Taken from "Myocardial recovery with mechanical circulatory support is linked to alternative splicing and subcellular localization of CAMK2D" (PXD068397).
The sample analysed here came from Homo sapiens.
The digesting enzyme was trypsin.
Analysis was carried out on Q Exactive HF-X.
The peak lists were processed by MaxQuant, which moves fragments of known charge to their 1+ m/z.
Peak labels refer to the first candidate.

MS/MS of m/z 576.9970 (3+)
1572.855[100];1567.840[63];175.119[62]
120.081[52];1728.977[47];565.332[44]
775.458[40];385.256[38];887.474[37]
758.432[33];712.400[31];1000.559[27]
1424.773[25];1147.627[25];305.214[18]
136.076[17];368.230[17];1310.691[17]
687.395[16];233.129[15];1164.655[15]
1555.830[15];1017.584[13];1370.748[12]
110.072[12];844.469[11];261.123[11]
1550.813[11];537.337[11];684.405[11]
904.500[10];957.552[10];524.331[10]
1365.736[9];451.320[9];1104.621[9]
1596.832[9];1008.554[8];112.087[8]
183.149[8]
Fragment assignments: [(175.119, "y(1)"), (385.256, "y(3)"), (775.458, "y(6)"), (904.500, "y(7)"), (1017.584, "y(8)"), (1164.655, "y(9)"), (565.332, "b(2)"), (712.400, "b(3)"), (368.230, "y(3)-17"), (524.331, "y(4)-17"), (687.395, "y(5)-17"), (758.432, "y(6)-17"), (887.474, "y(7)-17"), (1000.559, "y(8)-17"), (1147.627, "y(9)-17"), (1310.691, "y(10)-17"), (537.337, "a(2)"), (684.405, "a(3)"), (1728.977, "parent"), (112.087, "imm(R-17)"), (120.081, "imm(F)"), (136.076, "imm(Y)"), (305.214, "tag ion")]
Match: [TMTpro]-PYFLEAYRPIR (0.99)
Chemical formula: C77[13C]7H126N18[15N]2O19 | Mass error: +0.5 ppm | Share of listed intensity explained: 64% | Backbone bonds with an ion: 6 of 10 | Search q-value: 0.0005 | Protein: Transitional endoplasmic reticulum ATPase (VCP, P55072)